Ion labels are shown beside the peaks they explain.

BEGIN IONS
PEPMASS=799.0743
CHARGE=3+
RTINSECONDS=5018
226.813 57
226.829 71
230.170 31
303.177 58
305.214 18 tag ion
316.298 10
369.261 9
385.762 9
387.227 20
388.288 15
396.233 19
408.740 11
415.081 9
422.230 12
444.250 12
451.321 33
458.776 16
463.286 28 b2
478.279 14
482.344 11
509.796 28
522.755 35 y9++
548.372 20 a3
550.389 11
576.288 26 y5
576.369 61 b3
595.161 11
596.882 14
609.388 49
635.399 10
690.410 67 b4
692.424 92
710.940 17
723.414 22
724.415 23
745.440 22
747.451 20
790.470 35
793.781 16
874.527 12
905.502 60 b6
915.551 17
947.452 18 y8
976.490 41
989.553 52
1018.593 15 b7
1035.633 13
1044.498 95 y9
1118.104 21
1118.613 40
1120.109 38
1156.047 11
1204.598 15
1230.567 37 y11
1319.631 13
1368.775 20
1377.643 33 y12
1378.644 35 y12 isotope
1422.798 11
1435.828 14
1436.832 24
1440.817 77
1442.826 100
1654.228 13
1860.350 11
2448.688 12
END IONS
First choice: [+304.2071]-SALNTNIFGEPGWQGTGWR
Confidence: 99%
Formula: C102[13C]7H160N28[15N]2O31; Intensity explained: 29%; Measured neutral mass: 2394.201 Da; Residues the ladder does not order: S1-A2, T5-N6, G9-E10, G12-Q14, G15-R19

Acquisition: Digestion of the proteins employed trypsin. Note that the instrument was Orbitrap Fusion Lumos.